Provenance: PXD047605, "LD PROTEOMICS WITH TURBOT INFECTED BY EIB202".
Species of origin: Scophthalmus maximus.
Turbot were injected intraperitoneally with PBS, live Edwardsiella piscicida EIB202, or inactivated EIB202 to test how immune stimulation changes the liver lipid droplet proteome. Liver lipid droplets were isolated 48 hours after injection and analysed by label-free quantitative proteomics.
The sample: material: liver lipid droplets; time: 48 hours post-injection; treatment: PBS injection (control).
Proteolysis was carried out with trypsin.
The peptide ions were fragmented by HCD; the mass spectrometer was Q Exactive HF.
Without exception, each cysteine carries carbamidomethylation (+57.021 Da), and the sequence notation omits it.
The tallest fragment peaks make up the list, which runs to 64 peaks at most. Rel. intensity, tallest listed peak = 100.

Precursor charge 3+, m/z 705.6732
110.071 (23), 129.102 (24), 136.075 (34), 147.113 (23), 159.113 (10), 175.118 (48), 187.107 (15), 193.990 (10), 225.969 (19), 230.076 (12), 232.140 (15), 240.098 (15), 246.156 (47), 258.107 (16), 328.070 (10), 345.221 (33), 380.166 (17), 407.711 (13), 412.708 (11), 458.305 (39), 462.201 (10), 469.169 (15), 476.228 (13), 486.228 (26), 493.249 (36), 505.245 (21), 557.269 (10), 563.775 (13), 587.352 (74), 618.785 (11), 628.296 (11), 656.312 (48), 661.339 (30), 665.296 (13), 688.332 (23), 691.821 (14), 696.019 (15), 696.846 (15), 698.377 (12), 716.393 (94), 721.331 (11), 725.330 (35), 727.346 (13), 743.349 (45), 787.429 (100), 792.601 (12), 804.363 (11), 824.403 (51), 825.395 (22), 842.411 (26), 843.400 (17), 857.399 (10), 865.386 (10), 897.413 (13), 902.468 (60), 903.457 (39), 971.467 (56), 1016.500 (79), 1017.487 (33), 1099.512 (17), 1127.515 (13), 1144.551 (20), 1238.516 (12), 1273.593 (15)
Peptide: NQHLYSVEQNDAEELVAR (prob. 0.99)
Mods: none | Error: -2.4 ppm | Matched intensity: 72% | Measured neutral mass: 2113.998 Da
Peaks accounted for: 787.429 [y7], 716.393 [y6], 1016.500 [y9], 587.352 [y5], 902.468 [y8], 971.467 [b8], 824.403 [b7-H2O], 656.312 [b5], 175.118 [y1], 246.156 [y2], 743.349 [b6], 458.305 [y4], 493.249 [b4], 725.330 [b6-H2O], 136.075 [imm Y], 345.221 [y3], 486.228 [b8++], 842.411 [b7], 110.071 [imm H], 825.395 [b7-NH3], 1144.551 [y10], 380.166 [b3], 1099.512 [b9], 258.107 [internal EQ], 240.098 [internal EQ-H2O], 187.107 [internal SV], 1273.593 [y11], 1127.515 [y10-NH3], 476.228 [b4-NH3], 563.775 [y10-H2O++], 698.377 [y6-H2O], 230.076 [internal ND], 412.708 [b7-H2O++], 628.296 [y11-H2O++], 159.113 [internal SV-CO]